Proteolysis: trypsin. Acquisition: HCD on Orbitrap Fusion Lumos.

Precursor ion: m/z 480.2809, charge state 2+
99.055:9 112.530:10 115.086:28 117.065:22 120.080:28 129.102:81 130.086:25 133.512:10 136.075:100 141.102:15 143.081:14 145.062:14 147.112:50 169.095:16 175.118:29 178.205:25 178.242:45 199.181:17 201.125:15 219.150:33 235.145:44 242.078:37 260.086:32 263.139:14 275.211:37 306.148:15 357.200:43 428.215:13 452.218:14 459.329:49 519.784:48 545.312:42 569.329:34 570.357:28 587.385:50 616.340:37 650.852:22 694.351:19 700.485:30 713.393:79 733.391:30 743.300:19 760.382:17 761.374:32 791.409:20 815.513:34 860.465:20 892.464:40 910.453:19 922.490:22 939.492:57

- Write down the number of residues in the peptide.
  9 residues long.

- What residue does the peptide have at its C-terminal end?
  K, that is, lysine.

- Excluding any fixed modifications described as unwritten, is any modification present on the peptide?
  None to report.

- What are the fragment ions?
  147.112 y_1 +K; 275.211 y_2 +K; 459.329 y_4 +AL; 587.385 y_5 +Q; 700.485 y_6 +L; 815.513 y_7 +D; 145.062 b_2 +GS; 260.086 b_3 +D; 129.102 y_1-H2O; 130.086 y_1-NH3; 570.357 y_5-NH3; 242.078 b_3-H2O; 117.065 a_2; 428.215 internal-DLQA

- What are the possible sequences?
  GSDLQALKK [very high]

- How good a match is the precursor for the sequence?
  Taking 480.2796 as the calculated m/z, the error equals +2.6 ppm.

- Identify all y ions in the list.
  y1, y2, y4, y5, y6 and y7.

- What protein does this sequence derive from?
  R-phycoerythrin beta chain (cpeB, P68940, Pyropia yezoensis), residues 21 to 29; the same sequence is also encoded elsewhere (other genes: 1).